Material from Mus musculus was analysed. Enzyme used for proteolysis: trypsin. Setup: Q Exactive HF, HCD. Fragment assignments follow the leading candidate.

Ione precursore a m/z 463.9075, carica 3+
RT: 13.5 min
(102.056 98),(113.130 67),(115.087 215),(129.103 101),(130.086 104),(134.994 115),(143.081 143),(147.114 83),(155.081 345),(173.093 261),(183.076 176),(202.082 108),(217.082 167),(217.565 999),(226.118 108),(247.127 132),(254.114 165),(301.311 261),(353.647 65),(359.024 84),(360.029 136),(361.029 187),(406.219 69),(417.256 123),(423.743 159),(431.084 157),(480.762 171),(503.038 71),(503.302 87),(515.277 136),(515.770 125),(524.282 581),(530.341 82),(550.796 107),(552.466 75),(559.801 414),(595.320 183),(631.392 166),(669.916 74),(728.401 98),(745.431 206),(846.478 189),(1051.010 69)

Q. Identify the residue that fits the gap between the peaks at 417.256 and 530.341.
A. gap=113.085; residue=leucine or isoleucine (L/I); residue mass=113.084

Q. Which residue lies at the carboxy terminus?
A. Residue: lysine (K).

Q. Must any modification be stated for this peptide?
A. No reportable modification.

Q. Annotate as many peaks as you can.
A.
ion	m/z
y1	147.11
y3	417.26
y4	530.34
y5	631.39
y6	745.43
y7	846.48
y7(2+)	423.74
y8(2+)	480.76
y9(2+)	524.28
y10(2+)	559.80
y11(2+)	595.32
y1-H2O	129.10
y1-NH3	130.09
y6-NH3	728.40
y9-H2O(2+)	515.28
y9-NH3(2+)	515.77
y10-H2O(2+)	550.80
b2-H2O	183.08
b3-H2O	254.11
a1	102.06
a2	173.09
int(AA-CO)	115.09
int(AA)	143.08
int(SN)	202.08

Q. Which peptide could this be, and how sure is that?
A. EAAASNTNTLNRK (almost certain, 99%)